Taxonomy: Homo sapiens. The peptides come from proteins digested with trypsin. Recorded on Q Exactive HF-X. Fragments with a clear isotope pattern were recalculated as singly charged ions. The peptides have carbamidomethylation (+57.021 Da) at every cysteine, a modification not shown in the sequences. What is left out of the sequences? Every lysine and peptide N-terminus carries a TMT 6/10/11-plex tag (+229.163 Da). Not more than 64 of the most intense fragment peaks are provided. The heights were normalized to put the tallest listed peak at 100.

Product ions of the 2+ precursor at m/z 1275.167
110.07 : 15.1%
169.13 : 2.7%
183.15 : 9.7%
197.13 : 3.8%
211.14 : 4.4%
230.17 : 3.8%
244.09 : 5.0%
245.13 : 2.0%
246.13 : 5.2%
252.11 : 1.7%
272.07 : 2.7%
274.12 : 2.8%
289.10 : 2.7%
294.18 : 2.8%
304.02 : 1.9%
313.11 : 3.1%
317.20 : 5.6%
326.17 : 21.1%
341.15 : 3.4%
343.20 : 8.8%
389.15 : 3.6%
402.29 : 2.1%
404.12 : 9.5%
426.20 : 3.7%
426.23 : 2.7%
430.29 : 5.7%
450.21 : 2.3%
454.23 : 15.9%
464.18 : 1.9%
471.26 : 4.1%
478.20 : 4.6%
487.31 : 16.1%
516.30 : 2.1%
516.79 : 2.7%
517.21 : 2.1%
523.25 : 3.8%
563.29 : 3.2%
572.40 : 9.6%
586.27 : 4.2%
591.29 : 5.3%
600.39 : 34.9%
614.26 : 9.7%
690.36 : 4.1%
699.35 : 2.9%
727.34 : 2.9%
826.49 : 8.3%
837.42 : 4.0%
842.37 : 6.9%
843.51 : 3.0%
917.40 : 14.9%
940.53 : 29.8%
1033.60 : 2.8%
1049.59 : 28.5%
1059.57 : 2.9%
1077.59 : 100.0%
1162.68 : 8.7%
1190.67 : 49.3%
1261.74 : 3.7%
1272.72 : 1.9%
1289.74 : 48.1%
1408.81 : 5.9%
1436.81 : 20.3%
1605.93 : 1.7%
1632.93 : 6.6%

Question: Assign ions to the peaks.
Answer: y4 464.18, y8 917.40, b1 +S 317.20, b2 +L 430.29, b3 +G 487.31, b4 +L 600.39, b6 +PE 826.49, b7 +N 940.53, b8 +H 1077.59, b9 +I 1190.67, b10 +V 1289.74, b11 +F 1436.81, b13 +PV 1632.93, b8-H2O 1059.57, b10-NH3 1272.72, a2 402.29, a4 572.40, a8 1049.59, a9 1162.68, a10 1261.74, a11 1408.81, internal PV-CO 169.13, internal LP-CO 183.15, internal PV 197.13, internal LP 211.14, internal EN 244.09, internal FP 245.13, internal CI-CO 246.13, internal NH 252.11, internal CI 274.12, internal QC 289.10, internal PVP 294.18, internal PID 326.17, internal PEN 341.15, internal CID 389.15, internal DQC 404.12, internal LPEN 454.23, internal PENH 478.20, internal IDQC 517.21, internal PENHI 591.29, internal PIDQC 614.26, internal PENHIV 690.36, internal PIDQCI 727.34, imm(H) 110.07, tag ion 230.17

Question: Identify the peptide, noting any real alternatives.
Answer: SLGLPENHIVFPVPIDQCIDG (0.99)

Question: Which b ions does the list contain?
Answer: b1, b2, b3, b4, b6, b7, b8, b9, b10, b11 and b13.

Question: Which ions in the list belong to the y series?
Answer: y4 and y8.

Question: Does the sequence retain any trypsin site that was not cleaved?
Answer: None were missed.